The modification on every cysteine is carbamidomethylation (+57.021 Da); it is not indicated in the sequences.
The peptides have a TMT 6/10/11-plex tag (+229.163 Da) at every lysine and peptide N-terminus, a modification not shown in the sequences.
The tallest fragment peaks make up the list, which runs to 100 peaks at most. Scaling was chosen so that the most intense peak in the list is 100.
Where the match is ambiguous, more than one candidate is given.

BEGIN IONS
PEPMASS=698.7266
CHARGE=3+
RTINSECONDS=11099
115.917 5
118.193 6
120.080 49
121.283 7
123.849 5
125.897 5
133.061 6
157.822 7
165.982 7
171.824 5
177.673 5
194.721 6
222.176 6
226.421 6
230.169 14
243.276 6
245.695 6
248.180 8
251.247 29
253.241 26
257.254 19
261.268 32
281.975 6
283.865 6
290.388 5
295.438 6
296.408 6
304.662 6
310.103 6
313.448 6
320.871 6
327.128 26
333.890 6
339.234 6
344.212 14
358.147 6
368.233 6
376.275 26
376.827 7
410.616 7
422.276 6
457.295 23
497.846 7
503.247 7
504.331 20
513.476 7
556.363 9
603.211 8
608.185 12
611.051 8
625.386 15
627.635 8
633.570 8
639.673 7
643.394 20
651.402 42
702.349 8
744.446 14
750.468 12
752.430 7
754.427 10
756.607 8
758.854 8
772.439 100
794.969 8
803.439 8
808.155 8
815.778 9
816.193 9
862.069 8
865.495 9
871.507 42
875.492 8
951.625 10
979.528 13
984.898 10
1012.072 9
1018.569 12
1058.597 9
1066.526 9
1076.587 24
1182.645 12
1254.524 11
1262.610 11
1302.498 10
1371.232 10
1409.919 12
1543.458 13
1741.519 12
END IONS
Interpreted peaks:
376.275 y1 +K
504.331 y2 +Q
651.402 y3 +F
750.468 y4 +V
865.495 y5 +D
979.528 y6 +N
1076.587 y7 +P
344.212 b1 +N
457.295 b2 +L
556.363 b3 +V
643.394 b4 +S
772.439 b5 +E
871.507 b6 +V
1018.569 b7 +F
625.386 b4-H2O
754.427 b5-H2O
744.446 a5
327.128 int(PND)
120.080 Imm-F
230.169 intact tag
Candidates, best first: {"NLVSEVFPNDVFQK": 0.99}
Monoisotopic mass: 2093.1563 Da
Species: Mytilus galloprovincialis
Measured neutral mass: 2093.158 Da
Residues the ladder does not order: none

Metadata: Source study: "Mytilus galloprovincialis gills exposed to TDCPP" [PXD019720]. The biological material was derived from Mytilus galloprovincialis. Sample conditions: run type: fraction series; material: gills; mixed conditions: control, solvent control (acetone) and TDCPP 10 µg/L at 7 and 28 days; extract: high pH reversed-phase peptide fraction; fraction: fraction 6. Cleavage enzyme: trypsin. Instrument = LTQ Orbitrap Elite.